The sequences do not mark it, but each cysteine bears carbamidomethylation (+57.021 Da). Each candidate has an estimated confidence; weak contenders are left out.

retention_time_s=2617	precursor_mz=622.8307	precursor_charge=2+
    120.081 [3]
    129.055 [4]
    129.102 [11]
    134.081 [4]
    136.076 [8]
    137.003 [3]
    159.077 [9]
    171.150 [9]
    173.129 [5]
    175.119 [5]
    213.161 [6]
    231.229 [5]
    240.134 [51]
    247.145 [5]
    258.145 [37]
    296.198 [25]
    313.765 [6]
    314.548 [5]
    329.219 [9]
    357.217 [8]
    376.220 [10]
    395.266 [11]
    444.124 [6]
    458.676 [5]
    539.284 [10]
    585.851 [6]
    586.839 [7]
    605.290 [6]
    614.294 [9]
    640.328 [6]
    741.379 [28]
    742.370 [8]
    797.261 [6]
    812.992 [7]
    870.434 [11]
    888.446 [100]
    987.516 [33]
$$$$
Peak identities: y(7) 888.446, b(3)-H2O 240.134, b(3) 258.145, y(8) 987.516, y(6) 741.379, y(1)-H2O 129.102, y(7)-H2O 870.434, y(3) 376.220, y(4) 539.284, b(2) 159.077, a(4) 329.219, immonium Y 136.076, b(4) 357.217, y(5) 640.328, int(VF) 247.145, immonium F 120.081
Peptide call: ASVVFTTYTQK, probability 99%
Chemical formula: C57H89N13O18 | Monoisotopic mass: 1243.6449 Da | Precursor mass error: +1.6 ppm | Organism: Homo sapiens | Neutral mass: 1243.647 Da

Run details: The sample material stems from Homo sapiens. Note that fragmentation was by HCD.